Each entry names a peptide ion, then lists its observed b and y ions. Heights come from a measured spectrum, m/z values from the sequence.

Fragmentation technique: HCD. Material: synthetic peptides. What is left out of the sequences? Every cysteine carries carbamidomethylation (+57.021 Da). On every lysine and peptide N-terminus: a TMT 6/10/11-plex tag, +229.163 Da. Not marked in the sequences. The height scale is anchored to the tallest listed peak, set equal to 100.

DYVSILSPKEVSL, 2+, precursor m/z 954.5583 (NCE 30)
345.197 43 b1
508.260 32 b2
607.329 52 b3
694.361 38 b4
731.440 31 b9^2
795.961 88 b10^2
807.445 54 b5
845.495 100 b11^2
889.011 54 b12^2
901.556 71 y6
920.529 56 b6
988.588 73 y7
1007.561 40 b7
1101.672 49 y8
1214.756 10 y9
1301.788 45 y10
1400.856 10 y11
1563.920 9 y12

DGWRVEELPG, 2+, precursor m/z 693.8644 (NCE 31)
173.092 65 y2
286.176 4 y3
345.197 15 b1
402.219 2 b2
422.237 4 b5^2
486.759 20 b6^2
551.280 77 b7^2
588.298 2 b3
607.822 100 b8^2
656.348 22 b9^2
799.431 2 y7
972.510 2 b6
1042.532 14 y9
1101.553 12 b7
1214.637 23 b8

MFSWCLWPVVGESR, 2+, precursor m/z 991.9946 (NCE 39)
175.119 61 y1
262.151 82 y2
361.211 91 b1
448.215 38 y4
508.279 53 b2
547.283 15 y5
595.311 69 b3
743.405 88 y7
781.390 48 b4
929.484 57 y8
941.421 100 b5
1042.568 26 y9
1054.505 87 b6
1202.599 41 y10
1240.584 36 b7
1622.778 23 y13

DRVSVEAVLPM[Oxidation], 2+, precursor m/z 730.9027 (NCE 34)
166.053 21 y1
263.106 100 y2
345.197 5 b1
376.190 6 y3
458.258 16 b6^2
493.777 31 b7^2
501.298 1 b2
543.311 36 b8^2
599.853 17 b9^2
600.367 8 b3
915.510 7 b6
986.547 10 b7
1085.615 16 b8
1198.699 13 b9

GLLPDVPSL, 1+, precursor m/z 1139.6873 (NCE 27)
287.192 2 b1
316.187 12 y3
400.276 19 b2
415.255 1 y4
513.360 93 b3
610.413 2 b4
627.335 13 y6
725.440 90 b5
740.419 5 y7
824.508 100 b6
921.561 3 b7
1008.593 4 b8

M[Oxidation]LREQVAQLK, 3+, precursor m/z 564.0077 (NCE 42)
323.699 2 b3^2
344.731 1 y4^2
376.276 100 y1
377.206 8 b1
388.220 2 b4^2
452.250 3 b5^2
489.360 64 y2
490.290 5 b2
600.867 11 y8^2
617.418 30 y3
657.409 16 y9^2
688.456 42 y4
775.433 1 b4
787.524 9 y5
915.582 3 y6
1044.625 3 y7

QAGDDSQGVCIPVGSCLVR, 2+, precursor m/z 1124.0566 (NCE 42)
175.119 58 y1
274.187 8 y2
358.229 100 b1
387.271 10 y3
429.266 29 b2
486.287 12 b3
547.302 6 y4
601.314 36 b4
634.334 5 y5
691.356 11 y6
716.341 45 b5
790.424 3 y7
803.373 9 b6
887.477 30 y8
931.432 12 b7
988.453 19 b8
1000.561 5 y9
1087.522 10 b9
1160.591 6 y10
1247.552 7 b10
1259.660 2 y11
1316.681 6 y12
1360.636 2 b11
1444.740 1 y13
1531.772 9 y14
1646.799 2 y15

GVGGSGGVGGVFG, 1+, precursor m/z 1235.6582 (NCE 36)
223.108 8 y2
287.192 56 b1
386.260 54 b2
443.282 30 b3
500.303 30 b4
587.335 37 b5
644.357 33 b6
701.378 100 b7
800.446 37 b8
857.468 42 b9
914.489 73 b10
1013.558 16 b11
1160.626 7 b12

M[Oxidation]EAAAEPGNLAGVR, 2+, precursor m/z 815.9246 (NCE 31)
175.119 11 y1
331.209 2 y3
377.206 8 b1
402.246 2 y4
506.248 8 b2
515.330 2 y5
577.285 7 b3
648.322 5 b4
719.360 6 b5
783.447 100 y8
848.402 28 b6
912.490 8 y9
983.527 12 y10
1054.564 11 y11
1116.519 1 b9
1125.601 13 y12
1229.603 2 b10
1254.644 10 y13
1456.730 2 b13

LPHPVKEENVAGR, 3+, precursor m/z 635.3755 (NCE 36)
175.119 17 y1
232.140 2 y2
289.187 4 b3^2
303.178 3 y3
343.254 61 b1
387.247 2 b5^2
402.246 2 y4
440.307 5 b2
516.289 8 y5
565.876 2 b6^2
566.320 6 y8^2
577.366 24 b3
615.854 2 y9^2
645.331 8 y6
664.380 99 y10^2
694.919 2 b8^2
732.910 14 y11^2
751.940 6 b9^2
774.374 6 y7
781.436 100 y12^2
801.474 3 b10^2
836.993 3 b11^2
865.504 10 b12^2
1131.632 9 y8
1230.700 2 y9
1327.753 22 y10

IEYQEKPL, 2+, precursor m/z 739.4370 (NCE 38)
229.155 13 y2
343.254 43 b1
472.297 64 b2
586.413 35 y3
625.363 100 b6^2
635.360 29 b3
673.890 10 b7^2
715.455 20 y4
763.419 34 b4
843.514 11 y5
892.461 52 b5
1006.577 27 y6
1135.620 29 y7
1249.719 8 b6

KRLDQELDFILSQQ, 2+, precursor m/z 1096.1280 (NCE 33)
147.076 14 y1
275.135 8 y2
362.167 11 y3
475.251 5 y4
587.428 5 b1
671.416 5 b7^2
728.930 100 b8^2
735.404 3 y6
743.529 3 b2
802.464 43 b9^2
859.006 41 b10^2
915.548 30 b11^2
959.064 14 b12^2
971.640 27 b4
1023.093 16 b13^2
1220.616 3 y10
1228.741 3 b6
1456.852 5 b8